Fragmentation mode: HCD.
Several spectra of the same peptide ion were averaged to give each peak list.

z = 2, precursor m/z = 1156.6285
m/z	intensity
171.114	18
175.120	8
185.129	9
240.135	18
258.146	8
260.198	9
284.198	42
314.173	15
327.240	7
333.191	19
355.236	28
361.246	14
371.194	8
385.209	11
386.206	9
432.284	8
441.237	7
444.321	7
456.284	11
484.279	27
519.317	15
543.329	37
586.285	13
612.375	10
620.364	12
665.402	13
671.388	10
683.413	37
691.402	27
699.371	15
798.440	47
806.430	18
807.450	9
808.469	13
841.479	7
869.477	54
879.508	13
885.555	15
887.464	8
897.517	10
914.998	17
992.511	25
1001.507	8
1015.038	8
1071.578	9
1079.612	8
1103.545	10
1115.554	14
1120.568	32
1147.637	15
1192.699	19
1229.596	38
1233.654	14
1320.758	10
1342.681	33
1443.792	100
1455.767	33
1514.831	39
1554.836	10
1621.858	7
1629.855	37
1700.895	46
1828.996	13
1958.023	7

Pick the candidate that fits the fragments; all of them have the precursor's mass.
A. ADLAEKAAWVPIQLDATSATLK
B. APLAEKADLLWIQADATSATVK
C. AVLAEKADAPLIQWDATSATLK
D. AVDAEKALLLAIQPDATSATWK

C = AVLAEKADAPLIQWDATSATLK. b and y ions with a match: 11 for A, 0 for B, 31 for C and 5 for D.

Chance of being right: 0.99
Annotated peaks: 1443.792 is y13+; 869.477 is b9+; 798.440 is b8+; 1700.895 is y16+; 284.198 is b3+; 1514.831 is y14+; 1629.855 is y15+; 683.413 is b7+; 1120.568 is y10+; 355.236 is b4+; 484.279 is b5+; 691.402 is y7+; 992.511 is y9+; 1192.699 is b12+; 171.114 is b2+; 240.135 is internal EK-H2O; 806.430 is y8+; 914.998 is y17++; 314.173 is internal LAE; 519.317 is y5+; 1147.637 is prec-H2O++; 1233.654 is y11+; 361.246 is y3+; 665.402 is b7-H2O+; 1828.996 is y17+; 620.364 is y6+; 456.284 is a5+; 1320.758 is b13+; 1103.545 is y10-NH3+; 612.375 is b6+; 1071.578 is y20++; 386.206 is internal KADA; 185.129 is internal LA; 260.198 is y2+; 1079.612 is b11+; 1015.038 is y19++; 258.146 is internal EK; 432.284 is y4+; 841.479 is a9+; 327.240 is a4+; 1958.023 is y18+; 1621.858 is b15+